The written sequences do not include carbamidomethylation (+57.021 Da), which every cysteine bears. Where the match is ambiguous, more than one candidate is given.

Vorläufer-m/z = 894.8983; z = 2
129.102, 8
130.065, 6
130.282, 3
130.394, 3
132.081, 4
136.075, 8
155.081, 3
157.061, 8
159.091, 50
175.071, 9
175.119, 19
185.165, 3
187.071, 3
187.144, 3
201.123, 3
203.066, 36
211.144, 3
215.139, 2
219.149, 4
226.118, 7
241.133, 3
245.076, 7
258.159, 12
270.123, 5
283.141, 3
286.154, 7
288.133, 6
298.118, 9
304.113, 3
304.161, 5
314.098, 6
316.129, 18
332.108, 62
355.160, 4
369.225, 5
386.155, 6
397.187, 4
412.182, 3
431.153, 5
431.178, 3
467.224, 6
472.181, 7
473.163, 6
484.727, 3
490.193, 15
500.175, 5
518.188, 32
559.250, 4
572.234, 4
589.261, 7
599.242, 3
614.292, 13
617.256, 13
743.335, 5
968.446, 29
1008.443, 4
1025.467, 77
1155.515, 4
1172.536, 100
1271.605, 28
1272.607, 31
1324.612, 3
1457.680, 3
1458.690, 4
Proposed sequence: SDEWVFGPQEFYER (prob. 99%)
Chemical formula: C83H109N19O26; Monoisotopic mass: 1787.7791 Da; Precursor mass error: +1.6 ppm; Matched intensity: 85%; Bonds covered: 11 of 13; Taxon: Acetivibrio thermocellus; Neutral mass: 1787.782 Da; Order not fixed by the main ion series: S1-D2, P8-Q9
Ion assignments:
1172.536,y9
1025.467,y8
332.108,b3
159.091,imm. W
203.066,b2
518.188,b4
1272.607,y10 M+1
968.446,y7
1271.605,y10
175.119,y1
316.129,EW internal
490.193,a4
617.256,b5
614.292,y4
175.071,a2
298.118,EW-H2O internal
136.075,imm. Y
226.118,PQ internal
589.261,a5
286.154,y2-H2O
245.076,DE internal
288.133,EW-CO internal
314.098,b3-H2O
467.224,y3
431.153,DEW internal
743.335,y5
304.161,y2
500.175,b4-H2O
355.160,PQE internal
1008.443,y8-NH3
1155.515,y9-NH3
1458.690,y11 M+1
283.141,GPQ internal
304.113,a3
1457.680,y11
412.182,GPQE internal
599.242,b5-H2O
155.081,GP internal
484.727,y7^2

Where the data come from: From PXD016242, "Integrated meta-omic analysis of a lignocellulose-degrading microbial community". Recorded for this sample: organism: SEM1b microbial consortium (Ruminiclostridium thermocellum, Coprothermobacter proteolyticus, Methanothermobacter thermautotrophicus and others); material: cells from culture; medium: spruce cellulose medium; time: 13 h. Protease for the digest: trypsin. Instrument = Q Exactive; fragmentation = HCD.